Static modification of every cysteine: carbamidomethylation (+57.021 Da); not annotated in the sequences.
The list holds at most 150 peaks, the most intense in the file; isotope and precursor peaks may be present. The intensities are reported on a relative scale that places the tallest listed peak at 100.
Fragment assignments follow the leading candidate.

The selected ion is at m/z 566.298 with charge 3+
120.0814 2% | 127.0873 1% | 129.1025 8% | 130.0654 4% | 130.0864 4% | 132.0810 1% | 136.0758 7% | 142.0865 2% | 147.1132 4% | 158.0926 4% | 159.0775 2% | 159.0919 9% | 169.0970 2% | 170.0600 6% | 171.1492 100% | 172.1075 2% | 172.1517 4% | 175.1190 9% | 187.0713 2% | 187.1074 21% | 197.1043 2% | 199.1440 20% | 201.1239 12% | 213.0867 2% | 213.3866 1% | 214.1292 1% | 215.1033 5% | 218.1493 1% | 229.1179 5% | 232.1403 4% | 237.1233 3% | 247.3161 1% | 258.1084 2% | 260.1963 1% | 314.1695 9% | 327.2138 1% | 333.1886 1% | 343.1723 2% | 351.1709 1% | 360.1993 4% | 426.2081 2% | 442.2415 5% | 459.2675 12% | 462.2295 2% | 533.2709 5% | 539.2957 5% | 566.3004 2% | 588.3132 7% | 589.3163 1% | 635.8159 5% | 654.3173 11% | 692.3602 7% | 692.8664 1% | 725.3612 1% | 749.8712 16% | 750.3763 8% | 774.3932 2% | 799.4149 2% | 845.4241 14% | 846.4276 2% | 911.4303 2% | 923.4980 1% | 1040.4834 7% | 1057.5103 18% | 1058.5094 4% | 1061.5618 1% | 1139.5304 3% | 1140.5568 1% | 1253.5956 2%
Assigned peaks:
y1 +R 175.1190
y2 +G 232.1403
y3 +Q 360.1993
y4 +V 459.2675
y5 +E 588.3132
y6 +W 774.3932
y7 +A 845.4241
y9 +PD 1057.5103
y11^2+ +GR 635.8159
y12^2+ +I 692.3602
y13^2+ +D 749.8712
y14^2+ +V 799.4149
y14^3+ 533.2709
b2 +VV 199.1440
b3 +D 314.1695
b9 923.4980
y1-NH3 158.0926
y2-H2O 214.1292
y3-NH3 343.1723
y4-NH3 442.2415
y9-NH3 1040.4834
y11-NH3 1253.5956
a2 171.1492
precursor^3+ 566.3004
int DA-CO 159.0775
int DA 187.0713
int VD-CO 187.1074
int DI-CO 201.1239
int PD 213.0867
int VD 215.1033
int DI 229.1179
int IGR 327.2138
int GRPD 426.2081
Imm-W 159.0919
a2 iso1 172.1517
y5 iso1 589.3163
y12^2+ iso1 692.8664
y13^2+ iso1 750.3763
y7 iso1 846.4276
y9 iso1 1058.5094
Proposed peptides:
1. VVDIGRPDAWEVQGR - 0.99
Mods: none; Theoretical neutral mass: 1695.8693 Da; Bond coverage: 12 of 14; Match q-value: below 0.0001; Measured neutral mass: 1695.872 Da

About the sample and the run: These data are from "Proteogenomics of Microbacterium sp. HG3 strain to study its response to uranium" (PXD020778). This sample is of Microbacterium sp. origin. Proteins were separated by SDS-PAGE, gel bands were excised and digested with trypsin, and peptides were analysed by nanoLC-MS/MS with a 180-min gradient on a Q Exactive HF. The sample: strain: HG3. The digestion used trypsin. The data come from Q Exactive HF.